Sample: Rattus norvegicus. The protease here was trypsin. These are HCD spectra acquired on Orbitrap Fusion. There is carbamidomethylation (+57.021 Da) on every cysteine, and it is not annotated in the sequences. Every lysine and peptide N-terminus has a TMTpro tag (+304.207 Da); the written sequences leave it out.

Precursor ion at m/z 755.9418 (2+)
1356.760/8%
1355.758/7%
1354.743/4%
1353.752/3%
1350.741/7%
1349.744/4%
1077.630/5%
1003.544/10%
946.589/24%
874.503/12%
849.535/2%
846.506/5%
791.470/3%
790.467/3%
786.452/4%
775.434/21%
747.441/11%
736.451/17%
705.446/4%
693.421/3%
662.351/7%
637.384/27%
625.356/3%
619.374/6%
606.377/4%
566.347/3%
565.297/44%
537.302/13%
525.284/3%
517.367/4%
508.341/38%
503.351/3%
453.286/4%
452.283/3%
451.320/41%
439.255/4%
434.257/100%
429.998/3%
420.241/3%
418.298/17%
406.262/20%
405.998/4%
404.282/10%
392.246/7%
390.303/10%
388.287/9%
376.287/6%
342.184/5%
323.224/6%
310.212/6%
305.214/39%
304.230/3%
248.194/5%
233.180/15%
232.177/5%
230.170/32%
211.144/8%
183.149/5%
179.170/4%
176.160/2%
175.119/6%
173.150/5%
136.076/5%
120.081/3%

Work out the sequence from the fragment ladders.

Precursor at m/z 755.9418 and 2+, hence neutral mass 1509.869 Da.

y ladder (C-terminus first), start = water + proton (19.018):
y1 451.320: +432.302 = K(+304.21)
y2 508.341: +57.021 = G
y3 637.384: +129.043 = E
y4 736.451: +99.067 = V
y5 849.535: +113.084 = L/I
y6 946.589: +97.054 = P
y7 1077.630: +131.041 = M
From the end of the y ladder to the whole peptide (MH+): 433.25 = E with the terminal +304.21

The b series is read from the N-terminus and starts from a proton (1.007):
b1 434.257: +433.250 = E with the terminal +304.21
b2 565.297: +131.040 = M
b3 662.351: +97.054 = P
b4 775.434: +113.083 = L/I
b5 874.503: +99.069 = V
b6 1003.544: +129.041 = E
Final b -> MH+ less water: 489.32 = a mass that would fit G + K(+304.21)

Answer: the peptide is EMPLVEGK, with calculated mass 1509.872 Da. The masses do not tell L from I, so that choice is not read from the ladders.

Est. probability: 99%
Fragment assignments: b1 (434.257), b2 (565.297), y1 (451.320), whole tag (305.214), y2 (508.341), y3 (637.384), y6 (946.589), b4 (775.434), a1 (406.262), y4 (736.451), a2 (537.302), b5 (874.503), a4 (747.441), b6 (1003.544), PL internal (211.144), b3 (662.351), y3-18 (619.374), PLV internal (310.212), y7 (1077.630), PL-28 internal (183.149), a5 (846.506), MPL internal (342.184), PLVE internal (439.255), y5 (849.535)